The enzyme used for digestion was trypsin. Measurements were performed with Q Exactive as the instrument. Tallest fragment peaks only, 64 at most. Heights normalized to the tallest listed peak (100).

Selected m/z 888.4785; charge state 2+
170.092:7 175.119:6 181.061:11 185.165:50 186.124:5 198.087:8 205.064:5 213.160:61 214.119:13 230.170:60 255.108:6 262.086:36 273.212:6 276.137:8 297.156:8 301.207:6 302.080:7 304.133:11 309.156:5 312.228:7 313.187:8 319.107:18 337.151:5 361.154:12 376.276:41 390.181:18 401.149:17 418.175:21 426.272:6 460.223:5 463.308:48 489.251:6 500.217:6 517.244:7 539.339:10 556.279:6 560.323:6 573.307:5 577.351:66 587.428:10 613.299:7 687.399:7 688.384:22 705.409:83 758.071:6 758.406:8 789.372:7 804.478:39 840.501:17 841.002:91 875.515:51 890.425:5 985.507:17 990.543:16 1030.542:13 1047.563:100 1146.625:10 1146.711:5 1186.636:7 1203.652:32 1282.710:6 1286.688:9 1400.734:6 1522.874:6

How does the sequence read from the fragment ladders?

Neutral mass 1774.942 Da (precursor m/z 888.4785, 2+).

With water plus a proton (19.018) as the starting point, the y ladder from the C-terminus reads:
y1 376.276: +357.258 = K(+229.16)
y2 463.308: +87.032 = S
y3 577.351: +114.043 = N
y4 705.409: +128.058 = Q
y5 804.478: +99.069 = V
y6 875.515: +71.037 = A
y7 990.543: +115.028 = D
y8 1047.563: +57.020 = G
y9 1146.625: +99.062 = V
y10 1203.652: +57.027 = G
From the last y ion to the intact peptide (MH+): 572.30 = a gap, left open

Here is the b series, read from the N-terminus and starting from a proton (1.007):
b2 213.160: +212.153 = a mass that would fit L/I + V
b3 312.228: +99.068 = V
b4 426.272: +114.044 = N
b5 573.307: +147.035 = M(+15.99)

Putting the steps together: <212.153>VNM[Oxidation]GVGDAVQNSK[TMT6plex]. This is not a full sequence.

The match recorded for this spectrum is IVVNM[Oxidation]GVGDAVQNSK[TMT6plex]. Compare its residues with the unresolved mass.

IV accounts for the 212.153 gap (calc. 212.152).
Whole peptide: calculated 1774.945 Da, measured 1774.942.

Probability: 0.99
Peak assignments:
- y1, 376.28
- y2, 463.31
- y3, 577.35
- y4, 705.41
- y5, 804.48
- y6, 875.52
- y7, 990.54
- y8, 1047.56
- y9, 1146.63
- y10, 1203.65
- b2, 213.16
- b3, 312.23
- b4, 426.27
- b5, 573.31
- y3-17, 560.32
- y4-18, 687.40
- y4-17, 688.38
- y8-17, 1030.54
- y10-17, 1186.64
- y11-64, 1286.69
- y12-64, 1400.73
- b5-17, 556.28
- b6-17, 613.30
- a2, 185.17
- int(VN-28), 186.12
- int(M[Oxidation]G), 205.06
- int(VN), 214.12
- int(NM[Oxidation]), 262.09
- int(M[Oxidation]GV), 304.13
- int(VVN), 313.19
- int(NM[Oxidation]G), 319.11
- int(VNM[Oxidation]), 361.15
- int(VNM[Oxidation]G), 418.18
- int(VVNM[Oxidation]), 460.22
- tag ion, 230.17